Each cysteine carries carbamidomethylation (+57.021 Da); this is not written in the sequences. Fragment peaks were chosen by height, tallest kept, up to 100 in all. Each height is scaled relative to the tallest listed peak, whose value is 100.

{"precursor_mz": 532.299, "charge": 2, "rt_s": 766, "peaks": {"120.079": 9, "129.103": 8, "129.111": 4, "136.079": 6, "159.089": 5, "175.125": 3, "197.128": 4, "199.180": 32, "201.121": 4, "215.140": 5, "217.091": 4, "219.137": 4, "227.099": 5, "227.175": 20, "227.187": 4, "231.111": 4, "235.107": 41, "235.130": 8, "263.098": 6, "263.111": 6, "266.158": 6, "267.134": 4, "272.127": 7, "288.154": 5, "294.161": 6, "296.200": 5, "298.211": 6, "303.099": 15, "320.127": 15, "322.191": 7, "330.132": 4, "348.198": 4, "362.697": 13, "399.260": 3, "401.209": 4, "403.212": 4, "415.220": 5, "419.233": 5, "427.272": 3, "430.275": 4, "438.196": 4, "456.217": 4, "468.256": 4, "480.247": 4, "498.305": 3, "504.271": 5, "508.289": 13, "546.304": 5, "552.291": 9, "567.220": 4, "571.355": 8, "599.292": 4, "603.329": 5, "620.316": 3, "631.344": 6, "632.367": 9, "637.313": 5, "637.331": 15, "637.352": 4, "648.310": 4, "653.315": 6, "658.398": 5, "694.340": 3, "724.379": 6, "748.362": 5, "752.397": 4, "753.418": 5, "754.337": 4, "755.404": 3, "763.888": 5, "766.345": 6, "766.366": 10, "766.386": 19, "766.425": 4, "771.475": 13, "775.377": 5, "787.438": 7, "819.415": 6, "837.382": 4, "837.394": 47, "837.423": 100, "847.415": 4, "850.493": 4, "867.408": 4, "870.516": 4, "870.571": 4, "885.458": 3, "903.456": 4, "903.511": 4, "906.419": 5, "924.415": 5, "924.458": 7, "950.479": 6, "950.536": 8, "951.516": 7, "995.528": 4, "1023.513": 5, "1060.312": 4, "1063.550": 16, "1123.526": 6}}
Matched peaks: y2 = 322.191, y4 = 508.289, y5 = 637.331, y6 = 766.366, y7 = 837.423, y8 = 950.479, b2 = 227.175, b3 = 298.211, y5-17 = 620.316, y6-18 = 748.362, y7-18 = 819.415, b7-18 = 724.379, a2 = 199.180, internal-AEE = 330.132, imm. F = 120.079
ID: LLAEESVFR 0.99
Chemical formula: C48H78N12O15
Monoisotopic mass: 1062.5710 Da
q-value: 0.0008
Neutral mass: 1062.583 Da
Stretches of unproven order: S6-V7, F8-R9

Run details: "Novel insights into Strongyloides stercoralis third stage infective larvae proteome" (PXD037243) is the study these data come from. The sample is from Strongyloides stercoralis. The study characterises the proteome of Strongyloides stercoralis infective third-stage larvae (iL3) cultured from the stool of an infected person. Identified proteins were annotated by GO and InterPro terms and screened for low homology and predicted B-cell epitopes to propose serodiagnostic candidates. There is no comparison between conditions. Sample conditions: material: infective third-stage larvae (iL3); time: 3 days agar plate culture; extract: RapiGest SF in TEAB lysate, tryptic digest. enzyme=trypsin. Note that the instrument was TripleTOF 5600.